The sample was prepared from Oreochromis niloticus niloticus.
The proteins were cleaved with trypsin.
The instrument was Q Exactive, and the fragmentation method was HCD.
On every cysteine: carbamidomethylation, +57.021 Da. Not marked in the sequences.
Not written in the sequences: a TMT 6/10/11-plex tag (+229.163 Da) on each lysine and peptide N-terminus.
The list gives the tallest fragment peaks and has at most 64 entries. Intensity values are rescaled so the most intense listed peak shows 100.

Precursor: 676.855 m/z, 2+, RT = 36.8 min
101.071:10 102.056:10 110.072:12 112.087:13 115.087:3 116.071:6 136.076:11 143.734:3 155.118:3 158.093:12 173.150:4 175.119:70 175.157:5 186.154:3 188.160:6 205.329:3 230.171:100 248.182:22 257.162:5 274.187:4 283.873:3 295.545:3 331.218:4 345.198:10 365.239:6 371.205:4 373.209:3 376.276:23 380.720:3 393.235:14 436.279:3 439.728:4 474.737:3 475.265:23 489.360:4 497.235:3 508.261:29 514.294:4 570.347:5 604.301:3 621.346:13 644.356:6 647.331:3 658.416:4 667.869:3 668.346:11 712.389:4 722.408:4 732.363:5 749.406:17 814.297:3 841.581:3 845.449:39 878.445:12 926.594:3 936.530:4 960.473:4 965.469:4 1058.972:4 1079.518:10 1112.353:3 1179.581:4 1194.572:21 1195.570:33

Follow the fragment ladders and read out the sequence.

With a charge of 2+, the precursor at m/z 676.855 amounts to 1351.695 Da as a neutral molecule.

y ions, from the C-terminus, starting at water plus a proton (19.018):
y1 175.119: +156.101 = R
y2 274.187: +99.068 = V
y4 475.265: +201.078 = maybe N + S; order not shown
y5 604.301: +129.036 = E
y6 732.363: +128.062 = Q
y7 845.449: +113.086 = L/I
y8 960.473: +115.024 = D
From the final y ion to the whole peptide (MH+): 392.23 = Y with the terminal +229.16

b series (read from the N-terminus; start 1.007, a proton):
b1 393.235: +392.228 = Y with the terminal +229.16
b2 508.261: +115.026 = D
b3 621.346: +113.085 = L/I
b4 749.406: +128.060 = Q
b5 878.445: +129.039 = E
b6 965.469: +87.024 = S
b7 1079.518: +114.049 = N
Subtracting water and the last b ion from MH+: 255.17 = maybe R + V; order not shown

The peptide comes out as YDLQESNVR, calculated mass 1351.693 Da. The masses do not tell L from I, so that choice is not read from the ladders.

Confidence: 99%
Annotated peaks:
230.171: tag ion
175.119: y1+
845.449: y7+
508.261: b2+
475.265: y4+
749.406: b4+
393.235: b1+
112.087: R-NH3 immonium
621.346: b3+
158.093: y1-NH3+
878.445: b5+
136.076: Y immonium
668.346: precursor-NH3++
101.071: Q immonium
102.056: E immonium
1079.518: b7+
365.239: a1+
732.363: y6+
257.162: y2-NH3+
960.473: y8+
965.469: b6+
274.187: y2+
371.205: y3-NH3+
604.301: y5+